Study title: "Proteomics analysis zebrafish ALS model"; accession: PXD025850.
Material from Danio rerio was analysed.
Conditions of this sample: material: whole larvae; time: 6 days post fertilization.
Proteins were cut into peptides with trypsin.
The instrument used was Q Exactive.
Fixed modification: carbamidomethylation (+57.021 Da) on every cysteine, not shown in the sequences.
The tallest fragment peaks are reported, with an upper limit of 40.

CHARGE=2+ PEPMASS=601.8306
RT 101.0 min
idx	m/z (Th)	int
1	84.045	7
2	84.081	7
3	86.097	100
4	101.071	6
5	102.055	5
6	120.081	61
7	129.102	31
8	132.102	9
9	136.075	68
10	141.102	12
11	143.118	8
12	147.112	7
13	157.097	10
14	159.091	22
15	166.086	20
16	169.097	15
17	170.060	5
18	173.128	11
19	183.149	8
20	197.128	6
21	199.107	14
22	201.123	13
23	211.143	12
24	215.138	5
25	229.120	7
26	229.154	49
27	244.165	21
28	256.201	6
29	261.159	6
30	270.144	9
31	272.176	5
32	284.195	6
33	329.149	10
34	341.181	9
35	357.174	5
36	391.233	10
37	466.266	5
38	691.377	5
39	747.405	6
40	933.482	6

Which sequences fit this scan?
GVLWQEVFPK - 99%

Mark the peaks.
84.045 = imm. E-H2O, 84.081 = imm. K-NH3, 86.097 = imm. L/I, 101.071 = imm. Q, 102.055 = imm. E, 120.081 = imm. F, 129.102 = a2, 147.112 = y1, 157.097 = b2, 159.091 = imm. W, 201.123 = EV-CO internal, 229.120 = EV internal, 244.165 = y2, 357.174 = QEV internal, 391.233 = y3, 747.405 = y6, 933.482 = y7

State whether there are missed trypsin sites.
None were missed.

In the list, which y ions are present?
y1, y2, y3, y6 and y7.

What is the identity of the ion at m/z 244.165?
The peak at m/z 244.165 is the ion y2, which here means the last 2 residues (PK), charge 1+.